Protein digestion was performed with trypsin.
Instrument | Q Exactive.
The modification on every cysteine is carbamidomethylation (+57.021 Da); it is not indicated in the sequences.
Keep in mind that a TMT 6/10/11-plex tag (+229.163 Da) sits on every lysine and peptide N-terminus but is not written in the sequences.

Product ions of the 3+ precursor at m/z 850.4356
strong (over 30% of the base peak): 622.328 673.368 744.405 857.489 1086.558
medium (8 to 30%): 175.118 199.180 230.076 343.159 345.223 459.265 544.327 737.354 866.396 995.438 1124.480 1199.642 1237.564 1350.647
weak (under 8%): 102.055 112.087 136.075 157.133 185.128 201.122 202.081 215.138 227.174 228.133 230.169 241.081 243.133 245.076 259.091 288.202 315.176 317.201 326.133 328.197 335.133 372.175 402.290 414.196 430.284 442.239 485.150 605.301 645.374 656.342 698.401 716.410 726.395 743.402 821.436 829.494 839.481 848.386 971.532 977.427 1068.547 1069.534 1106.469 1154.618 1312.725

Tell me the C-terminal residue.
R, that is, arginine.

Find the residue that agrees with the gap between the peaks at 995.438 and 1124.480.
The interval measures 129.042 and matches glutamate (E), residue mass 129.043.

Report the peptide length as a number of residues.
Peptide length = 20 residues.

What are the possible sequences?
SINEALNDLLIEEEDYNGLR (secure)

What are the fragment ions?
102.055 is imm(E); 112.087 is imm(R-NH3); 136.075 is imm(Y); 157.133 is internal AL-CO; 175.118 is y1; 185.128 is internal AL; 199.180 is internal LL-CO; 202.081 is internal ND-CO; 215.138 is internal IE-CO; 227.174 is internal LL; 228.133 is internal IN; 230.076 is internal ND; 230.169 is tag ion; 241.081 is internal EE-H2O; 243.133 is internal IE; 245.076 is internal ED; 259.091 is internal EE; 288.202 is y2; 317.201 is b1; 328.197 is y3-NH3; 335.133 is internal YNG; 343.159 is internal LND; 345.223 is y3; 372.175 is internal IEE; 402.290 is a2; 414.196 is internal ALND; 430.284 is b2; 442.239 is y4-NH3; 459.265 is y4; 544.327 is b3; 605.301 is y5-NH3; 622.328 is y5; 645.374 is a4; 656.342 is b4-NH3; 673.368 is b4; 716.410 is a5; 726.395 is b5-H2O; 737.354 is y6; 744.405 is b5; 829.494 is a6; 839.481 is b6-H2O; 848.386 is y7-H2O; 857.489 is b6; 866.396 is y7; 971.532 is b7; 977.427 is y8-H2O; 995.438 is y8; 1068.547 is b8-H2O; 1069.534 is b8-NH3; 1086.558 is b8; 1106.469 is y9-H2O; 1124.480 is y9; 1199.642 is b9; 1237.564 is y10; 1312.725 is b10; 1350.647 is y11